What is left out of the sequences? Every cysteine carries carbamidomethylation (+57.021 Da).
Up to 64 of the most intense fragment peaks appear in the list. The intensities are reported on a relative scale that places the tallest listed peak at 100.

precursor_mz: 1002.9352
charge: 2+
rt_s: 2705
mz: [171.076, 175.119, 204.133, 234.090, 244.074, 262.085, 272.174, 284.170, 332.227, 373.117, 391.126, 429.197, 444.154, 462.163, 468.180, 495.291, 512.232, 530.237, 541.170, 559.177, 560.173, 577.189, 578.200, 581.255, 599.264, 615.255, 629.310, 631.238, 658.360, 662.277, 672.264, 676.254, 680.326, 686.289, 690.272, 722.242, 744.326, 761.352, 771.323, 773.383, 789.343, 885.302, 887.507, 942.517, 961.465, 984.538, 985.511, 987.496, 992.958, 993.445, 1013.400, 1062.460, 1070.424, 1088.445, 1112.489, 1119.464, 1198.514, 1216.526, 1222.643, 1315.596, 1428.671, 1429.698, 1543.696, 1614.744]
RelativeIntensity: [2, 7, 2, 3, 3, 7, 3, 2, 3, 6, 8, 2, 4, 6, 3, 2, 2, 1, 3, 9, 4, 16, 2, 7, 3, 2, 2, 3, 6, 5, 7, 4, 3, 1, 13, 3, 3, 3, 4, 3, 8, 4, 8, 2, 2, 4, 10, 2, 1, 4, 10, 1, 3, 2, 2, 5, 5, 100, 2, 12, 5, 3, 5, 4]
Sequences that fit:
1) CTEADLVPGCEDYYKGK, very strong, 99%
Modified residues: only the fixed ones
Calculated mass: 2003.8605 Da
Precursor mass error: -2.3 ppm
Intensity explained: 69%
Bonds covered: 13 of 16
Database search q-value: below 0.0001
Source protein: Chitin-binding type-2 domain-containing protein (100115255, A0A7M6UDL0)
Location: 221-237
Precursor neutral mass: 2003.856 Da
Annotation: 204.133 -> y2; 332.227 -> y3; 495.291 -> y4; 658.360 -> y5; 773.383 -> y6; 1062.460 -> y8; 1119.464 -> y9; 1216.526 -> y10; 1315.596 -> y11; 1428.671 -> y12; 1543.696 -> y13; 1614.744 -> y14; 262.085 -> b2; 391.126 -> b3; 462.163 -> b4; 577.189 -> b5; 690.272 -> b6; 789.343 -> b7; 1198.514 -> y10-18; 244.074 -> b2-18; 373.117 -> b3-18; 444.154 -> b4-18; 559.177 -> b5-18; 672.264 -> b6-18; 771.323 -> b7-18; 234.090 -> a2; 662.277 -> a6; 761.352 -> a7; 429.197 -> int. EADL; 722.242 -> int. PGCEDY

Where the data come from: Sample: Nasonia vitripennis. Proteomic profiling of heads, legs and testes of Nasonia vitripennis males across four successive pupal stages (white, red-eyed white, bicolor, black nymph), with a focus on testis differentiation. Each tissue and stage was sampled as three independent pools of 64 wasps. Proteins were cut into peptides with trypsin. Instrument = Q Exactive HF.